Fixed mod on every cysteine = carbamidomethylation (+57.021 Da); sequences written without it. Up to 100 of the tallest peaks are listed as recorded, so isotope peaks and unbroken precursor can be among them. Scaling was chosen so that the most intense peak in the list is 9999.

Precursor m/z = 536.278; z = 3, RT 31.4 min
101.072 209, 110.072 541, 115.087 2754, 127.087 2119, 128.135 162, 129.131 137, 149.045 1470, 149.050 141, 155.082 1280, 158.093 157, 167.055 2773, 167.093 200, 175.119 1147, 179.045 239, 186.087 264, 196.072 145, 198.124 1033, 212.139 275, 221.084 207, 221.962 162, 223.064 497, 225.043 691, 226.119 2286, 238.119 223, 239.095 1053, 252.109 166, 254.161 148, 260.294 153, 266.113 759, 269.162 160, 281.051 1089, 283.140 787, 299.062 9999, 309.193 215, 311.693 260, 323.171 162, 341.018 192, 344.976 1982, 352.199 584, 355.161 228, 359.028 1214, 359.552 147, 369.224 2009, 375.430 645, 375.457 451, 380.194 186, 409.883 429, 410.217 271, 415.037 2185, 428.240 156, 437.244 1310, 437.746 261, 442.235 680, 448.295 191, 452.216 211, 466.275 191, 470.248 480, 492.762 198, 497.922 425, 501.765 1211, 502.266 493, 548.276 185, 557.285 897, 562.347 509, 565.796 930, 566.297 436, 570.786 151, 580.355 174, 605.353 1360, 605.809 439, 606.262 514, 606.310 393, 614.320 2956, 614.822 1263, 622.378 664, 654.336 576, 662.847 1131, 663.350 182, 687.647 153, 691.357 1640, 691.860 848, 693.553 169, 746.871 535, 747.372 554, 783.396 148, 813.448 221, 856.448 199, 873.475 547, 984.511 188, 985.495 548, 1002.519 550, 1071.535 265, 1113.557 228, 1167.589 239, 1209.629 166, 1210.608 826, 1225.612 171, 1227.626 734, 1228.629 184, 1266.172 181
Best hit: PQGPPQQ(+0.98)GGHPRPPR
Reliability: confident
Alternatives: none
Modifications: deamidation on Q7; Elemental formula: C69H107N25O20; Calculated mass: 1605.8124 Da; Bond coverage: 9 of 14; Organism: Homo sapiens; Precursor neutral mass: 1605.812 Da; Residues the ladder does not order: P1-Q2, G8-H10, P11-R12
Identified fragments: 175.119 y1+ | 369.224 y3+ | 622.378 y5+ | 311.693 y5++ | 873.475 y8+ | 437.244 y8++ | 1002.519 y9+ | 501.765 y9++ | 565.796 y10++ | 1227.626 y11+ | 614.320 y11++ | 662.847 y12++ | 442.235 y12+++ | 691.357 y13++ | 226.119 b2+ | 283.140 b3+ | 380.194 b4+ | 158.093 y1-NH3+ | 254.161 y2-H2O+ | 352.199 y3-NH3+ | 605.353 y5-NH3+ | 856.448 y8-NH3+ | 985.495 y9-NH3+ | 1113.557 y10-NH3+ | 557.285 y10-NH3++ | 1210.608 y11-NH3+ | 605.809 y11-NH3++ | 654.336 y12-NH3++ | 746.871 y14-NH3++ | 266.113 b3-NH3+ | 198.124 a2+ | 252.109 int(GGH) | 323.171 int(PPQ) | 355.161 int(PQQ(+0.98)) | 452.216 int(PPQQ(+0.98)) | 606.262 int(PQQ(+0.98)GGH) | 101.072 imm(Q) | 110.072 imm(H) | 437.746 y8++ isotope | 502.266 y9++ isotope | 566.297 y10++ isotope | 606.310 y11-NH3++ isotope | 614.822 y11++ isotope | 663.350 y12++ isotope | 691.860 y13++ isotope | 747.372 y14-NH3++ isotope | 1228.629 y11+ isotope

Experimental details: The sample was prepared from Homo sapiens. Experimental condition: material: induced sputum supernatant. The peptides result from digestion with trypsin. Frag. method: HCD.